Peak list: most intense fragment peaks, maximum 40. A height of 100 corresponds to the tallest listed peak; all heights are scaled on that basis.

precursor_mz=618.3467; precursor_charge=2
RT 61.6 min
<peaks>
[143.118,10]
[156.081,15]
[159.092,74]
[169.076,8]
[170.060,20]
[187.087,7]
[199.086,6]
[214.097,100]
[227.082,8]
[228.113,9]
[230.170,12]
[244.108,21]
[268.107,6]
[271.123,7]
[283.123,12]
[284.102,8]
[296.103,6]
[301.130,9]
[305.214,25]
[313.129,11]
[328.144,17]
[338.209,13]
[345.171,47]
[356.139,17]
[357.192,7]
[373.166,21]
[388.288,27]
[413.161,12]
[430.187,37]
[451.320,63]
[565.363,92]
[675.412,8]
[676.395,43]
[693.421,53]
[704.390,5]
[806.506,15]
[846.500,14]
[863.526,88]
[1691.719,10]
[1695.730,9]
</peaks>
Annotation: 451.320 [y1 +K(tmtpro)], 565.363 [y2 +N], 693.421 [y3 +Q], 806.506 [y4 +L], 863.526 [y5 +G], 373.166 [b2 +WW], 430.187 [b3 +G], 675.412 [y3-H2O], 676.395 [y3-NH3], 846.500 [y5-NH3], 345.171 [a2], 244.108 [internal WG], 357.192 [internal WGL], 159.092 [imm(W)], 305.214 [cleaved tag]
Sequence: WWGLQNK(tmtpro) 99%
Chemical formula: C53[13C]7H87N13[15N]2O13
Explained intensity: 63%
Bonds covered: 5 of 6
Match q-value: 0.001
Protein match: Phosphatidylinositol transfer protein alpha isoform (Pitpna, P16446)
Protein positions: 203-209
Measured neutral mass: 1234.679 Da
Residues whose order the peaks leave open: none

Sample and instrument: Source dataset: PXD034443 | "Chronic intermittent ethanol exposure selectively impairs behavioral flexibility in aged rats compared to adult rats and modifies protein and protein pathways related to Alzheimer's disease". Sample source (organism): Rattus norvegicus. Conditions of this sample: material: hippocampus; time: young adult (8 weeks old at start); tmt mix: ethanol gavage and water gavage rats; fraction: 14. Proteolysis: trypsin. Data were collected on Q Exactive HF.